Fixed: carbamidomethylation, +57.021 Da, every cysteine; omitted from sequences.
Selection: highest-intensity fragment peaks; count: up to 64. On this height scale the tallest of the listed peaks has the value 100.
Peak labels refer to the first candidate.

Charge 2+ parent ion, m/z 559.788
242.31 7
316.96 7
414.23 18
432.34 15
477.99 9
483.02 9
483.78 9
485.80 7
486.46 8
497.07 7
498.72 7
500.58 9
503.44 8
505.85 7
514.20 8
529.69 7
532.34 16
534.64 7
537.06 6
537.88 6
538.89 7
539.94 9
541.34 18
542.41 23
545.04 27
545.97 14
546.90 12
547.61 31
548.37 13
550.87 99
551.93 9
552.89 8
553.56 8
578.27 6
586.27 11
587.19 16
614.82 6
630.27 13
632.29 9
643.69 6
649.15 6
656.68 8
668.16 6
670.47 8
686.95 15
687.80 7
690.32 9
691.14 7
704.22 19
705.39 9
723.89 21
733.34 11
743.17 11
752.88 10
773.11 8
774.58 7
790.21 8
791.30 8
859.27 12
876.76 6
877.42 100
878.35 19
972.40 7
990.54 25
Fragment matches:
432.34	y(3) +CPR
632.29	y(5) +AE
733.34	y(6) +T
877.42	y(8) +SG
990.54	y(9) +I
242.31	b(2) +KI
414.23	y(3)-H2O
972.40	y(9)-H2O
541.34	b(6)-NH3
670.47	b(7)-NH3
550.87	p-H2O 2+
878.35	y(8) isotope
Call: KISGTAECPR (confidence 99%)
Chemical formula: C45H79N15O16S; Explained intensity: 39%; Backbone bonds with an ion: 5 of 9

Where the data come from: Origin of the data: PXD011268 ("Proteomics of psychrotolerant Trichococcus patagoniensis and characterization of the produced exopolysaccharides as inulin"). Species of origin: Trichococcus patagoniensis. Recorded for this sample: strain: DSM 18806T; material: cells; treatment: growth at 0 °C; extract: French press lysate, in-gel tryptic digest; fraction: gel slice d. The peptides result from digestion with trypsin. Spectra from LTQ Orbitrap, fragmentation method CID. The fragment scans are low resolution (about ±0.5 m/z).